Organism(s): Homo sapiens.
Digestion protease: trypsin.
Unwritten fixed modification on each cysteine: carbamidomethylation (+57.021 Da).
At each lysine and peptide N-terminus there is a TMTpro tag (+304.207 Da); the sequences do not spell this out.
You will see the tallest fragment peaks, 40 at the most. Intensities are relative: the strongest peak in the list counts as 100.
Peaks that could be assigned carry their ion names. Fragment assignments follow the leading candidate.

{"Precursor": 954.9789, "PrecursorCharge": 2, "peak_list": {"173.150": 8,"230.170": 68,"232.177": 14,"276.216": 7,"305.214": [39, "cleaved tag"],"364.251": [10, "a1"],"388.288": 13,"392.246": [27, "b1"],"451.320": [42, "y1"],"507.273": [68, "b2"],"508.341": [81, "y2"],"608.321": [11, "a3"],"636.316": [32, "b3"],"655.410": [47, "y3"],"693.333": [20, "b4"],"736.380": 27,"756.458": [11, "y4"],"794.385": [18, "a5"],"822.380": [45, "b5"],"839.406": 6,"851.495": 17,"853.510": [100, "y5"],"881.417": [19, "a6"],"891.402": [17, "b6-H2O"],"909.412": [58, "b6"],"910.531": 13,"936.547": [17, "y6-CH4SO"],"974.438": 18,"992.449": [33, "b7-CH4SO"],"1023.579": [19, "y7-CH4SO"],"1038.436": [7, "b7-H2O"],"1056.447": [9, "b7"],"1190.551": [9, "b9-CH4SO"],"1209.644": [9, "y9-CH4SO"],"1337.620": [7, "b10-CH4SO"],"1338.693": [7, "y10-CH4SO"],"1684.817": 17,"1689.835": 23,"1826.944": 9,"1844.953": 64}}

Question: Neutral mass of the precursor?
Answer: Computed: 1907.943 Da. Method: (m/z − 1.00728) × 2.

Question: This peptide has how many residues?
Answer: Length: 12 residues.

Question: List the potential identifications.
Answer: SDEGESM(+15.99)PTFGK (firm, 99%)

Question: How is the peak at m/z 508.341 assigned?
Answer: Ion: y2. m/z: 508.341. Corresponds to the last 2 residues (GK), charge 1+.